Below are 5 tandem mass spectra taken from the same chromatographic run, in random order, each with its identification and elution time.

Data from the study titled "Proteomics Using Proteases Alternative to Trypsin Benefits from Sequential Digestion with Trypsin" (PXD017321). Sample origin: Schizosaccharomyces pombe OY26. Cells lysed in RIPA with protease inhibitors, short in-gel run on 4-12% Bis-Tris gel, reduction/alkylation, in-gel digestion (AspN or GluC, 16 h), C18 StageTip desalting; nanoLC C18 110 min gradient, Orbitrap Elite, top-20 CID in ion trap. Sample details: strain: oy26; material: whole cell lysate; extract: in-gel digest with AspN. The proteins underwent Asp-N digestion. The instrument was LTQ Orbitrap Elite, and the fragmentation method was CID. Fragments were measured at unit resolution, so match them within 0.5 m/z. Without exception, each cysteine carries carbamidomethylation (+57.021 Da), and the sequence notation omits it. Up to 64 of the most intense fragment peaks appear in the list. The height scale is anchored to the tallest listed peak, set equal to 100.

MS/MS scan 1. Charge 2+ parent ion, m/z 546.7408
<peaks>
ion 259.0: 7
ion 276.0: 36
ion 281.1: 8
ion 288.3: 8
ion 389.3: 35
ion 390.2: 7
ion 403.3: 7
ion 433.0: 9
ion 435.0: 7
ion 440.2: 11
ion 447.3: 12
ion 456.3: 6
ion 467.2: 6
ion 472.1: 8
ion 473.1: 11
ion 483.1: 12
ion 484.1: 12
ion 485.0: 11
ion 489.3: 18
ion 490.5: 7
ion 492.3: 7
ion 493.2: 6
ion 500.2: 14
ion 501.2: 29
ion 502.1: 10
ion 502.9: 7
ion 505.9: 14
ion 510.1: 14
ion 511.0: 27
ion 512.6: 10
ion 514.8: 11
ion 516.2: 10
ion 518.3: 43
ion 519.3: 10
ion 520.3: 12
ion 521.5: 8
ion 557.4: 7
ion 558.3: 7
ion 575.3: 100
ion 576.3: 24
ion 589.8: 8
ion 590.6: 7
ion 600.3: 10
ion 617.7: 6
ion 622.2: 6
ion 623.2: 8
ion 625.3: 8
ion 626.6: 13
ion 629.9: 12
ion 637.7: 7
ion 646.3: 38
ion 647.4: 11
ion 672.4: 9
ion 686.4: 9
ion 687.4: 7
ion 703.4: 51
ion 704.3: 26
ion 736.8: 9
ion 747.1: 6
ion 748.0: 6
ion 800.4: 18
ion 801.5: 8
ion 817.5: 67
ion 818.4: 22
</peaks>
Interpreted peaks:
276.0,b2
389.3,y3
447.3,b4
489.3,y9^2
500.2,b5-H2O
501.2,b5-NH3 or y4-NH3
518.3,y4 or b5
575.3,y5
576.3,y5 13C
646.3,y6
647.4,y6 13C
686.4,y7-NH3 or b7-H2O
703.4,y7
800.4,y8-NH3
801.5,y8-NH3 13C
817.5,y8
818.4,y8 13C
Ranking:
1) DCNGAGETIR 99%
tR = 39.0 min

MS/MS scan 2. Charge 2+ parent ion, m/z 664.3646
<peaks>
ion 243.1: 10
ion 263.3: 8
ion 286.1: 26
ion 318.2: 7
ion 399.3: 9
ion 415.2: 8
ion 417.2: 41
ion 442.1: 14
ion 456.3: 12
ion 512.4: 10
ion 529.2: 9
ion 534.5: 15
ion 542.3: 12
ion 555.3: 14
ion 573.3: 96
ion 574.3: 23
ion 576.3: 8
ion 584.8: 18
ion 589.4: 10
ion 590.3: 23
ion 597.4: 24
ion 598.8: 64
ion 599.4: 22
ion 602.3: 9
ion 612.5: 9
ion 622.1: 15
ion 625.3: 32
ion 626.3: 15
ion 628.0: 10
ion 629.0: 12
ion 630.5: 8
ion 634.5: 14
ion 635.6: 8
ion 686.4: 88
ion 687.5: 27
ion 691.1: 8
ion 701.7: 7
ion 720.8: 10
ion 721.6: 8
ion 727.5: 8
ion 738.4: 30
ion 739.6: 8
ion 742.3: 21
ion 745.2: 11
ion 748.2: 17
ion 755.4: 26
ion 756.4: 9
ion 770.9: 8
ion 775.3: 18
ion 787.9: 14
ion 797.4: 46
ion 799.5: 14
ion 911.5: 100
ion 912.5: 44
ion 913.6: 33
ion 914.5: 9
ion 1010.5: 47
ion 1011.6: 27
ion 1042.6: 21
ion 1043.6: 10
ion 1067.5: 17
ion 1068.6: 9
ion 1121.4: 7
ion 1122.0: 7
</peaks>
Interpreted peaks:
243.1,y2-H2O
286.1,b3
318.2,y3
415.2,b4
417.2,y4
529.2,b5
555.3,y5-H2O
573.3,y5
574.3,y5 13C
598.8,b11^2
625.3,b6-NH3
626.3,b6-NH3 13C
686.4,y6
687.5,y6 13C
738.4,b7-NH3
739.6,b7-NH3 13C
755.4,b7
756.4,b7 13C
799.5,y7
911.5,b8
912.5,b8 13C
913.6,y8
914.5,y8 13C
1010.5,b9
1011.6,b9 13C
1042.6,y9
1043.6,y9 13C
1067.5,b10
1068.6,b10 13C
Ranking:
1) DGIENILRVGEL 99%
tR = 110.0 min

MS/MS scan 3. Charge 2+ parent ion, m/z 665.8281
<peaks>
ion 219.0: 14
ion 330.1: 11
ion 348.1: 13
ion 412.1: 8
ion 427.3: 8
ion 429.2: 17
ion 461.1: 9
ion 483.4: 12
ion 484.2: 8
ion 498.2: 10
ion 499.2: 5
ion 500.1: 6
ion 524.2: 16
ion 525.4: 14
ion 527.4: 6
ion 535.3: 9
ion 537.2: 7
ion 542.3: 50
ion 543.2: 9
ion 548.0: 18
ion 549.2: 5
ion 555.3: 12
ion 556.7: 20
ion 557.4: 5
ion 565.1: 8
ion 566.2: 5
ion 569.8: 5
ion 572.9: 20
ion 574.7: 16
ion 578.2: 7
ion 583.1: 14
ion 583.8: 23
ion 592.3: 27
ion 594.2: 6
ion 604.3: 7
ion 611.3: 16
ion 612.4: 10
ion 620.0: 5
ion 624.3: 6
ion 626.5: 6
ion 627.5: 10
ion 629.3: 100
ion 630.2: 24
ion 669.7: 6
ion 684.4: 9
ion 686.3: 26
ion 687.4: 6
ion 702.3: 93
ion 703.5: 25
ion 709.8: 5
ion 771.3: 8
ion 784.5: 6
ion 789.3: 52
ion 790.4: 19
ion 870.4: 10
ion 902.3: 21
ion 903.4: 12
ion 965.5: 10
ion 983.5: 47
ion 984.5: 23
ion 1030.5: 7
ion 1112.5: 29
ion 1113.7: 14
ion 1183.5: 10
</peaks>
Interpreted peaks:
219.0,y2
330.1,y3-H2O
348.1,y3
412.1,b4-NH3
429.2,b4
461.1,y4
524.2,b5-H2O
542.3,b5
543.2,b5 13C
556.7,b11^2
572.9,y11^2
592.3,b12^2
611.3,b6-H2O
629.3,b6
630.2,b6 13C
686.3,b7
687.4,b7 13C
702.3,y7
771.3,y8-H2O
789.3,y8
790.4,y8 13C
870.4,b9
902.3,y9
903.4,y9 13C
965.5,b10-H2O
983.5,b10
984.5,b10 13C
1030.5,y10
1112.5,b11
1113.7,b11 13C
1183.5,b12
Ranking:
1) DANKLSGPSIEAE 99%
tR = 62.9 min

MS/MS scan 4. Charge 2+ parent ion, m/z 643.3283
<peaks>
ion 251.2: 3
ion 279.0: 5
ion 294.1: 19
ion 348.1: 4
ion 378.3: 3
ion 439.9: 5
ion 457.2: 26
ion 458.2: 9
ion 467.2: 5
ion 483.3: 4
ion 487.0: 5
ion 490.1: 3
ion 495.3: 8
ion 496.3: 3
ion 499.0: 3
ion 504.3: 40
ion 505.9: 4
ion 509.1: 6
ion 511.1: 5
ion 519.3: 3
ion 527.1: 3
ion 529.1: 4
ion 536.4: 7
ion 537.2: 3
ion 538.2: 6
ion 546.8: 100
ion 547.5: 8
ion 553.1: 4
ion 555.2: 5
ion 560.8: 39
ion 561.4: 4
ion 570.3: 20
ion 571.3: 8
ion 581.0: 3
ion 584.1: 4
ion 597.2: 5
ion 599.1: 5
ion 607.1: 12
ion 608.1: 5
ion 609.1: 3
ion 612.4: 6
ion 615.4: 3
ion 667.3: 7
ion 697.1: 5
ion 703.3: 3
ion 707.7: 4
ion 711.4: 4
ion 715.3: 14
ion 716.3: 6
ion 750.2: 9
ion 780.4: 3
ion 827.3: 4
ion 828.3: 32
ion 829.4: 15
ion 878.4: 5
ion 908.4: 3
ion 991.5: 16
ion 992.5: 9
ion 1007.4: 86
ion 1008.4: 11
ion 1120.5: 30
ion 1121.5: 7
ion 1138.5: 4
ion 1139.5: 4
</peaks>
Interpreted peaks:
504.3,y8^2 or b8^2
519.3,y4-NH3
560.8,b9^2
667.3,y5
750.2,b6
780.4,y6
878.4,b7
908.4,y7
1007.4,y8
1008.4,y8 13C
1120.5,b9
1121.5,b9 13C
Ranking:
1) DYVQLMKEIF 99%
tR = 119.0 min

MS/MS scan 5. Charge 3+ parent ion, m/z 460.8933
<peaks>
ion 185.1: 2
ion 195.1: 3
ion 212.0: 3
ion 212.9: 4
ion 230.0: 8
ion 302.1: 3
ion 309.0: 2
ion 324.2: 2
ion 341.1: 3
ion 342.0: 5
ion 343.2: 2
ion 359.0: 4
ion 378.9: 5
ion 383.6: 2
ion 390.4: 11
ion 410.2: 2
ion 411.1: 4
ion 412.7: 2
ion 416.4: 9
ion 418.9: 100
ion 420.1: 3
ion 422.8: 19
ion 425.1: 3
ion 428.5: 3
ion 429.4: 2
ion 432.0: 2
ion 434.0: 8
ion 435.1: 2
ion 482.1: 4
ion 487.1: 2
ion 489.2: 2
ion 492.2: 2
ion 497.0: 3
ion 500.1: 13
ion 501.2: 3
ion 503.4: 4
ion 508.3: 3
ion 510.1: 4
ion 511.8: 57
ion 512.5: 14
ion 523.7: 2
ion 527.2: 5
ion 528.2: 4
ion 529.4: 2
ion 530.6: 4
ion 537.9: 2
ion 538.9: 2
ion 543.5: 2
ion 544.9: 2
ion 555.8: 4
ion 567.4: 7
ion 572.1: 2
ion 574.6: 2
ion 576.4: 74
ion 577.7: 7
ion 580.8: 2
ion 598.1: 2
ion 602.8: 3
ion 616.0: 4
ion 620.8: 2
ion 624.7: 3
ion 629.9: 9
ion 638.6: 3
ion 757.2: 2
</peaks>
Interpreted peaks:
212.0,b2-H2O
230.0,b2
359.0,b3
390.4,y6^2
418.9,y7^2
422.8,y10^3
511.8,y8^2
576.4,y9^2
Ranking:
1) DNEWGYSRRVV 99%
tR = 61.6 min